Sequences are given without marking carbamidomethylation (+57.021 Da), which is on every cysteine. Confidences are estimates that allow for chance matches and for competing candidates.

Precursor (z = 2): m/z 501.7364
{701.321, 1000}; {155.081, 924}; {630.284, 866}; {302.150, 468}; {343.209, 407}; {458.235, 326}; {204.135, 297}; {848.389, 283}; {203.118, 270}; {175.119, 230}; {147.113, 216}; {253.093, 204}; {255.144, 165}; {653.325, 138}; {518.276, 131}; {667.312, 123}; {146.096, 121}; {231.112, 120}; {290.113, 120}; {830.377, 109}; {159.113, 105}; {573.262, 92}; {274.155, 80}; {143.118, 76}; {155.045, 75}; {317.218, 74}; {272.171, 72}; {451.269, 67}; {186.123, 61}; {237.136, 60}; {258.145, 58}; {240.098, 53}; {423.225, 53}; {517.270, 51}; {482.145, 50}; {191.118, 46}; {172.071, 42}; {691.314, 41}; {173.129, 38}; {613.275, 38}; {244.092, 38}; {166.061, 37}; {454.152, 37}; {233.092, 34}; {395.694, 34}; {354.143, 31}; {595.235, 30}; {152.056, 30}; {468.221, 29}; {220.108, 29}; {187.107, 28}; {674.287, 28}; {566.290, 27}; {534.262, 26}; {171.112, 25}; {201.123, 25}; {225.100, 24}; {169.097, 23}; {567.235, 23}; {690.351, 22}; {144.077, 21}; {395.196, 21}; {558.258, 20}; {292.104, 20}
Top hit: IGMNEDAPR
Posterior probability: 0.98
Modifications: none; Molecular formula: C40H67N13O15S; Calculated mass: 1001.4600 Da; Bonds covered: 6 of 8; Measured neutral mass: 1001.458 Da; Order not fixed by the main ion series: I1-G2, N4-E5
What each peak is: 175.119 (y1); 272.171 (y2); 343.209 (y3); 458.235 (y4); 701.321 (y6); 171.112 (b2); 302.150 (b3); 255.144 (y2-NH3); 143.118 (a2); 274.155 (a3)

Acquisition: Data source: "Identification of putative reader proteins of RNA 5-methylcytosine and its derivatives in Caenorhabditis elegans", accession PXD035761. The sample material stems from Caenorhabditis elegans. Experimental condition: material: whole worm lysate, RNA bait pulldown; time: gravid adult; medium: NGM plates with E. coli HB101. Digestion was done with trypsin. Mass spectrometer: Q Exactive. The peak lists were processed by MaxQuant, which moves fragments of known charge to their 1+ m/z.